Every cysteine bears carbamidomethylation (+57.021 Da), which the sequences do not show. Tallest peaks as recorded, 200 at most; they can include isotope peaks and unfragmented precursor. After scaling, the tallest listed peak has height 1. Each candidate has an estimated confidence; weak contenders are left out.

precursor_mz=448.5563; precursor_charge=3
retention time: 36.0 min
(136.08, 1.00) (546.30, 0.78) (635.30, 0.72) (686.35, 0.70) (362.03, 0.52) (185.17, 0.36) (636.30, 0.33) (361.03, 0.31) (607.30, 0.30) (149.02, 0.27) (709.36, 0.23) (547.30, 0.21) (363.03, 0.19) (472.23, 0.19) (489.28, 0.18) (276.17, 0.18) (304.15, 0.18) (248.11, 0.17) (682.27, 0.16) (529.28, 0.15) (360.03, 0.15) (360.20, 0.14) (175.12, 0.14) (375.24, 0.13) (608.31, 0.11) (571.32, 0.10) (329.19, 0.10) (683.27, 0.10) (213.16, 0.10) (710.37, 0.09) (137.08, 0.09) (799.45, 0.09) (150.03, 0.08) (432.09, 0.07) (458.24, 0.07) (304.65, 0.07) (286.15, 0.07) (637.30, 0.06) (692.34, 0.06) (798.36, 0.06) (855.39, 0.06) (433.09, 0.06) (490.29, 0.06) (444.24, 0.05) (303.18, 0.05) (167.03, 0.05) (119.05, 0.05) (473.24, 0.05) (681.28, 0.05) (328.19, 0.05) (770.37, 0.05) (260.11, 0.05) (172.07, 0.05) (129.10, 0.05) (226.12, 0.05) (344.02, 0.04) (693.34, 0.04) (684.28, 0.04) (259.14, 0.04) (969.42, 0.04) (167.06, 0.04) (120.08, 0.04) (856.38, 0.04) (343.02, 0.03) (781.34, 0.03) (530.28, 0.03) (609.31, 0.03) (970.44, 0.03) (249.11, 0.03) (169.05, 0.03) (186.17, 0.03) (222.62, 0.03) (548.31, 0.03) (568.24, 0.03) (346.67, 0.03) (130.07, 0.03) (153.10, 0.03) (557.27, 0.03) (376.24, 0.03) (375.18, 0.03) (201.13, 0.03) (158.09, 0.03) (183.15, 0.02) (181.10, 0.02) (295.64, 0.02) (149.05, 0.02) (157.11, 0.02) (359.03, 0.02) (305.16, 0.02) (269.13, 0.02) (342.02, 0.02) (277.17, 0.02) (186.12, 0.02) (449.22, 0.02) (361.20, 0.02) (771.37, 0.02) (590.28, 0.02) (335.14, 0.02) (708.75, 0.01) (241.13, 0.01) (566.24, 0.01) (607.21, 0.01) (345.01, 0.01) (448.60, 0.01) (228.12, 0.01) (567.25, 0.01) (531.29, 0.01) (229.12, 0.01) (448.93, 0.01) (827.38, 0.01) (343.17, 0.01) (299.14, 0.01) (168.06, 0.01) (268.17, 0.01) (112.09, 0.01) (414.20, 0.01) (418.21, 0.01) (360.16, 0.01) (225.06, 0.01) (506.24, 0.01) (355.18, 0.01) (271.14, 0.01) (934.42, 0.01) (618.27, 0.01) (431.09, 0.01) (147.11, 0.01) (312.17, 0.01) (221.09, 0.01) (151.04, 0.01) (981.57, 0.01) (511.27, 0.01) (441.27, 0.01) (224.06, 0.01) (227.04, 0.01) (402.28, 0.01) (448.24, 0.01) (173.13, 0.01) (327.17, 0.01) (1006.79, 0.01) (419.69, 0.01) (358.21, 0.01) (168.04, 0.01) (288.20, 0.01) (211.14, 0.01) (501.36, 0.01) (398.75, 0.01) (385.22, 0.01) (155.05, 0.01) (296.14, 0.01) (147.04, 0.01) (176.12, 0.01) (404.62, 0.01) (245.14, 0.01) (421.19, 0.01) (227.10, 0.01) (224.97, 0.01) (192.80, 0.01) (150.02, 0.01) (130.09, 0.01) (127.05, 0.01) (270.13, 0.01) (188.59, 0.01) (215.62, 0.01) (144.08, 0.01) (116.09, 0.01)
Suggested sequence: REWYYGNVTR (confident)
PTMs: none; Chemical formula: C61H86N18O17; Calculated monoisotopic mass: 1342.6418 Da; Error: +3.9 ppm; Intensity explained: 51%; Cleavages seen: 8 of 9
Ions assigned:
175.12	y1
276.17	y2
375.24	y3
489.28	y4
245.14	y4++
546.30	y5
709.36	y6
355.18	y6++
286.15	b2
472.23	b3
635.30	b4
798.36	b5
855.39	b6
969.42	b7
157.11	y1-H2O
158.09	y1-NH3
259.14	y2-NH3
358.21	y3-NH3
529.28	y5-NH3
692.34	y6-NH3
346.67	y6-NH3++
269.13	b2-NH3
618.27	b4-NH3
444.24	a3
607.30	a4
770.37	a5
827.38	a6
144.08	internal GN-CO
172.07	internal GN
173.13	internal VT-CO
201.13	internal VT
221.09	internal YG
271.14	internal GNV
335.14	internal YGN
112.09	immonium R-NH3
136.08	immonium Y
137.08	immonium Y iso1
176.12	y1 iso1
270.13	b2-NH3 iso1
277.17	y2 iso1
376.24	y3 iso1
473.24	b3 iso1
490.29	y4 iso1
530.28	y5-NH3 iso1
547.30	y5 iso1
548.31	y5 iso2
608.31	a4 iso1
609.31	a4 iso2
636.30	b4 iso1
637.30	b4 iso2
693.34	y6-NH3 iso1
710.37	y6 iso1
771.37	a5 iso1
856.38	b6 iso1

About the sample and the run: The specimen is from Homo sapiens. These are HCD spectra.